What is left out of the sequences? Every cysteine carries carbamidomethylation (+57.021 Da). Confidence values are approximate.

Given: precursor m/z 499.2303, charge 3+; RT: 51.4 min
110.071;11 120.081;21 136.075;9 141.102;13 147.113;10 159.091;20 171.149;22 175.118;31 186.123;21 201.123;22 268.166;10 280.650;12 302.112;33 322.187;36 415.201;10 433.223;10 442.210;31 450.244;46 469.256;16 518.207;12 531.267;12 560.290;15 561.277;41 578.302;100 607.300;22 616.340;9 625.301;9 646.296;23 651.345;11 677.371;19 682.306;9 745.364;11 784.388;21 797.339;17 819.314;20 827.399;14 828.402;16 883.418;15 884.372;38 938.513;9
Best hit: WDISDSDVQQFR
ID confidence: 0.99
Elemental formula: C65H94N18O23; Theoretical neutral mass: 1494.6739 Da; Share of listed intensity explained: 54%; Source protein: Collagen alpha-1(XIV) chain (COL14A1, Q05707); Location: 755-766; Species: Homo sapiens; Precursor neutral mass: 1494.669 Da
Matched peaks: y4+ at 578.302 | y3+ at 450.244 | y4-NH3+ at 561.277 | y2+ at 322.187 | b2+ at 302.112 | y1+ at 175.118 | y11-H2O++ at 646.296 | internal-IS at 201.123 | Imm-F at 120.081 | Imm-W at 159.091 | b7+ at 819.314 | y5+ at 677.371 | y4-H2O+ at 560.290 | y3-NH3+ at 433.223 | b3+ at 415.201

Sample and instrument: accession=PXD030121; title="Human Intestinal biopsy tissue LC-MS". The origin of the sample is Homo sapiens. The sample: material: colon biopsy tissue; clinical group: severe ulcerative colitis; treatment: none (no infliximab history). Proteins were cut into peptides with trypsin. Peptides were fragmented with HCD and the spectra were recorded on Orbitrap Exploris 480.